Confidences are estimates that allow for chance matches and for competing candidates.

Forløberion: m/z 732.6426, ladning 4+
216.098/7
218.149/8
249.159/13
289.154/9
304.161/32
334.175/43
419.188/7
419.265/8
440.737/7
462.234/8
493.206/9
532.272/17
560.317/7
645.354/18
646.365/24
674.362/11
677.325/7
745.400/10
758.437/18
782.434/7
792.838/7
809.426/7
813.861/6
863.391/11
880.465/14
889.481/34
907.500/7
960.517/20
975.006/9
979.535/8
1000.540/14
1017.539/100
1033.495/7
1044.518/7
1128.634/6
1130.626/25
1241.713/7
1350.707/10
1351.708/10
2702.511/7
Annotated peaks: b9²⁺ (440.737); b7 (646.365); b8 (809.426); b9 (880.465); y16²⁺ (975.006); b10 (979.535); y8 (1000.540); y9 (1128.634); y10 (1241.713)
Candidate: GHAAPVLYAVWAETGYLKENELLNLR (0.90)
PTMs: none; Molecular formula: C135H207N35O38; Monoisotopic mass: 2926.5341 Da; Mass error: +2.4 ppm; Explained intensity: 16%; Bond coverage: 7 of 25; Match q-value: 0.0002; Precursor neutral mass: 2926.541 Da

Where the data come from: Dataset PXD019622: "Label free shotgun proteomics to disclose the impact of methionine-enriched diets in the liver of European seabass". The sample was prepared from Dicentrarchus labrax. Protein digestion was performed with trypsin. Note that the instrument was Q Exactive.